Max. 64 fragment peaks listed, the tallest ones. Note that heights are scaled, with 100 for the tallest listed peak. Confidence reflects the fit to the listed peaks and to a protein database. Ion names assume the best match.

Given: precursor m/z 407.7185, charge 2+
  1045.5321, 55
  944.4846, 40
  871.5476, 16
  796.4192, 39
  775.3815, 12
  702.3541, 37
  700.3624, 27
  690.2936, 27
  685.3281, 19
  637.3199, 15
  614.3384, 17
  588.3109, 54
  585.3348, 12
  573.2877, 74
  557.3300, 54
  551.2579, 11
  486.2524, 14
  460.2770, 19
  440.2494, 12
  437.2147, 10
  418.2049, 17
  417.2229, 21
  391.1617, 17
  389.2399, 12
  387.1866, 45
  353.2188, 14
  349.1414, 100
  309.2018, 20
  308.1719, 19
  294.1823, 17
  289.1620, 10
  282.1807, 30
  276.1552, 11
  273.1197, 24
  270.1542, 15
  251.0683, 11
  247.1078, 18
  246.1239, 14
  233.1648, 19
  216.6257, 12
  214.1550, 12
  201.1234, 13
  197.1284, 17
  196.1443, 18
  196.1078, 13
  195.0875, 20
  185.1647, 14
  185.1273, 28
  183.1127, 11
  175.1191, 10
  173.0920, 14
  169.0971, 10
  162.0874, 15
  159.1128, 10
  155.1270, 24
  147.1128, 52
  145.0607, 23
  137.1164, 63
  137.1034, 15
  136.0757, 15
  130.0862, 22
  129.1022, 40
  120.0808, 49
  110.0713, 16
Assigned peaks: 185.1273 = y1 +R[+10.0083]; 387.1866 = y3 +SD; 486.2524 = y4 +V; 573.2877 = y5 +S; 214.1550 = a2
Best candidate: QLSVSDR[+10.0083]
Conf.: 0.70
Other contenders: something unlisted, 0.30
Neutral mass: 813.422 Da

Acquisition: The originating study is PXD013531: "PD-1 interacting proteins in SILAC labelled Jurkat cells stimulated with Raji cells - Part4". Origin (species): Homo sapiens. Sample conditions: strain: Jurkat T cells with heavy-labelled Raji B cells; material: PD-1-OST affinity-purified complexes from cell lysate; extract: Strep-Tactin affinity purification. Proteolytic enzyme: trypsin. The peptides were measured on Orbitrap Fusion Lumos. These are deconvoluted peaks, so an ion of higher charge, the precursor included, can appear at its 1+ m/z.